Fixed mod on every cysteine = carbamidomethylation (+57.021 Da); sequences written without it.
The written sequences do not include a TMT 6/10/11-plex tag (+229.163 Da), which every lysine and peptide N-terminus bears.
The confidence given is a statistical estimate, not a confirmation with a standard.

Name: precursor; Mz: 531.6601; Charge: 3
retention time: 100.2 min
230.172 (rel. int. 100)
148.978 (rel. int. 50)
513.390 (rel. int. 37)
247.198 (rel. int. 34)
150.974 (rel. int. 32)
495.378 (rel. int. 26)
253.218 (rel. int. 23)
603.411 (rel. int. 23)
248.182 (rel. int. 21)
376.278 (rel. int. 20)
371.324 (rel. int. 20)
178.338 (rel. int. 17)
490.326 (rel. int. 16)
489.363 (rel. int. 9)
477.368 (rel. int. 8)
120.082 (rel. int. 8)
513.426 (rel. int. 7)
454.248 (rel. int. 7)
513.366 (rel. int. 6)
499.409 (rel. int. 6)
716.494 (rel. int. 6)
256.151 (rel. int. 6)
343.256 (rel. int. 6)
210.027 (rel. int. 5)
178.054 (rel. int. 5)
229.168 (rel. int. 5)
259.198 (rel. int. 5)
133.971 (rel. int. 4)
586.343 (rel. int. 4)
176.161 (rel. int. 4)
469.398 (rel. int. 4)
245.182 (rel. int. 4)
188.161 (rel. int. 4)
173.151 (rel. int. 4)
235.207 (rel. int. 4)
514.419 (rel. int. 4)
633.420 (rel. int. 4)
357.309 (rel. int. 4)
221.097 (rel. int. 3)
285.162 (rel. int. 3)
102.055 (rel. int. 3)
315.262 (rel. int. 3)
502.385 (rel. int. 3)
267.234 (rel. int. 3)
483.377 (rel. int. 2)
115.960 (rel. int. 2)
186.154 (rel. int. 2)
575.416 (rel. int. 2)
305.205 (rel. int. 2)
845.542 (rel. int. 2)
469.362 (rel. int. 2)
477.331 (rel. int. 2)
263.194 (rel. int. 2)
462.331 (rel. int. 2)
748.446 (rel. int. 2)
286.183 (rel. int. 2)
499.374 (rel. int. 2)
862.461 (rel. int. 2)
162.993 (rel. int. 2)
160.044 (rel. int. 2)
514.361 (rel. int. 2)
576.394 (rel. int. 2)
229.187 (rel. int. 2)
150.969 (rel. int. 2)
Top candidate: IFLLEDGSLK
Probability: 99%
Theoretical neutral mass: 1591.9591 Da; Error: -0.4 ppm; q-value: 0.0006; From protein: Contactin-6 (CNTN6, Q9UQ52); Position in protein: 456-465; Species: Homo sapiens; Observed mass: 1591.958 Da; Residues whose order the peaks leave open: none
Peaks accounted for:
376.278 → y1
489.363 → y2
245.182 → y2^2
576.394 → y3
633.420 → y4
748.446 → y5
343.256 → b1
490.326 → b2
603.411 → b3
716.494 → b4
845.542 → b5
315.262 → a1
462.331 → a2
575.416 → a3
102.055 → imm. E
120.082 → imm. F
230.172 → tag ion

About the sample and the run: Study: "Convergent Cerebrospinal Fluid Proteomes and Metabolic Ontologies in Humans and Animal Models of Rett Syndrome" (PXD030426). Species in the dataset: Homo sapiens and Rattus norvegicus. Protease for the digest: trypsin. How were the spectra acquired? On Orbitrap Fusion Lumos, using HCD.